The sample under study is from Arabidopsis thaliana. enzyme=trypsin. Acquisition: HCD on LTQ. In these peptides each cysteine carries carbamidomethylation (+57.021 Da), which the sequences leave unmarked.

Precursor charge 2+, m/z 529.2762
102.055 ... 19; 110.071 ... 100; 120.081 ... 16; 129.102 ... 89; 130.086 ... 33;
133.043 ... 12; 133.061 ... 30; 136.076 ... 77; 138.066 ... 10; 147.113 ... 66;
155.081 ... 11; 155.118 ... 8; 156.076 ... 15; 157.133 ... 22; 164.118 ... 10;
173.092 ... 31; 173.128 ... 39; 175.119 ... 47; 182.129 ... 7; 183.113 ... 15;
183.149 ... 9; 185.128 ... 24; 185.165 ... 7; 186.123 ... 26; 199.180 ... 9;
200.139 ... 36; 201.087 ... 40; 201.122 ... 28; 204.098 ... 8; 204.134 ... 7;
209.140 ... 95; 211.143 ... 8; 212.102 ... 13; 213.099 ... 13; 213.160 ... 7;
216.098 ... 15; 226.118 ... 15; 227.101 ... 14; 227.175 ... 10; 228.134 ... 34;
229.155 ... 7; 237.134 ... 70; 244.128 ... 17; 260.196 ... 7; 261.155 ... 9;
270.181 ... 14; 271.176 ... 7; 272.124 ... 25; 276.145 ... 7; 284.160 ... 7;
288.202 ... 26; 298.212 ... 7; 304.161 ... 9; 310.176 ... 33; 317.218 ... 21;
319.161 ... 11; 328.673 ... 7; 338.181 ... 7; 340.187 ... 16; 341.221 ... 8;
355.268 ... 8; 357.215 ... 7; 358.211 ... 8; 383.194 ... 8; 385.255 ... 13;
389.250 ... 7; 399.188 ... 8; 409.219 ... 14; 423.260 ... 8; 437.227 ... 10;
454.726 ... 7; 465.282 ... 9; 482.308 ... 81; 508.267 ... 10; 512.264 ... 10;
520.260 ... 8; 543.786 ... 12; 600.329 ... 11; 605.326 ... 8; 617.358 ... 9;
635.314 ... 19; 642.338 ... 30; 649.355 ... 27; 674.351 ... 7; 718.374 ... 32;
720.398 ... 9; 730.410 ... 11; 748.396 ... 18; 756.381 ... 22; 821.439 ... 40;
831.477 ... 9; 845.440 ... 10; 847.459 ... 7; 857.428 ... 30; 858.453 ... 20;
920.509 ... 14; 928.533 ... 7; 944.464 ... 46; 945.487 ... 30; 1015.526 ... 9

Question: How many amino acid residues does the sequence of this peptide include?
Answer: 9 amino acid residues.

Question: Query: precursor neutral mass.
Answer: The expression (m/z − 1.00728) × 2 evaluates to 1056.538 Da.

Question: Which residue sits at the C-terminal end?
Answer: Arginine, i.e. R.

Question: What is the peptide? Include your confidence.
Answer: ISTNCPPLR - 99%

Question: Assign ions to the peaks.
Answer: 133.043 imm. C(cam) | 173.128 a2 | 175.119 y1 | 183.113 b2-H2O | 201.122 b2 | 271.176 y2-NH3 | 284.160 b3-H2O | 288.202 y2 | 385.255 y3 | 399.188 b4-NH3 | 465.282 y4-NH3 | 482.308 y4 | 642.338 y5 | 756.381 y6 | 857.428 y7 | 944.464 y8

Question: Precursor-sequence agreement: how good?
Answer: The theoretical value, m/z 529.2766, yields a relative error of -0.7 ppm.

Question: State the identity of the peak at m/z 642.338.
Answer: The peak at m/z 642.338 is assigned to y5, which represents the last 5 residues (CPPLR), charge 1+.

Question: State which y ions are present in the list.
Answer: y1, y2, y3, y4, y5, y6, y7 and y8.